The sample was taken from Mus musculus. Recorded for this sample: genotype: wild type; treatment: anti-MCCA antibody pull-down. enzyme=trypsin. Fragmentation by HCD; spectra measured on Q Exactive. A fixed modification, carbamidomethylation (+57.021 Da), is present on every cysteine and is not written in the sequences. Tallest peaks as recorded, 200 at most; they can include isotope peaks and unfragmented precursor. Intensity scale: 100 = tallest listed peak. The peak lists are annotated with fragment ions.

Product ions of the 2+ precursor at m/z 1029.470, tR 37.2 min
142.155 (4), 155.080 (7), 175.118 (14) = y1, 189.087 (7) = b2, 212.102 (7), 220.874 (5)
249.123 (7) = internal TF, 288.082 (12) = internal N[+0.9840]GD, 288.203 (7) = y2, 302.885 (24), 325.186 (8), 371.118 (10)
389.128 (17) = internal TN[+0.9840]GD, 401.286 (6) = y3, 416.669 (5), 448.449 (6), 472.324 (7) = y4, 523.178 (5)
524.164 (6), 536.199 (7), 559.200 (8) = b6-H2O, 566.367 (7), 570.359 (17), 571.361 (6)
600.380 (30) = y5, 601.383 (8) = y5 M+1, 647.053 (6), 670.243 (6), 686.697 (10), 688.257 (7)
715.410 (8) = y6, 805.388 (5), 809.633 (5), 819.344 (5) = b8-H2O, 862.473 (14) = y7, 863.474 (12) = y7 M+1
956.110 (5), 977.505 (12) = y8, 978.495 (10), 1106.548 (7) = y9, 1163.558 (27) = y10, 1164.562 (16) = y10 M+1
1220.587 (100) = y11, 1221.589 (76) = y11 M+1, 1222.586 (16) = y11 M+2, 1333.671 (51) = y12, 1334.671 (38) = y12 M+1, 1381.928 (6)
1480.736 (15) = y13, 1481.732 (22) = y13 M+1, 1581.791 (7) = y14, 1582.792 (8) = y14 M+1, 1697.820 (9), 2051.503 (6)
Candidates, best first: {"STN[+0.9840]GDTFLGGEDFDQALLR picked at isotope +1": 0.90}
Molecular formula: C88H133N23O34
Calculated monoisotopic mass: 2055.9385 Da
Matched intensity: 74%
Backbone bonds with an ion: 15 of 18
Protein: Stress-70 protein, mitochondrial (Hspa9, P38647)
Protein positions: 266-284
Measured neutral mass: 2056.925 Da (M+1 peak)
Order taken from the database: S1-T2, N3-D5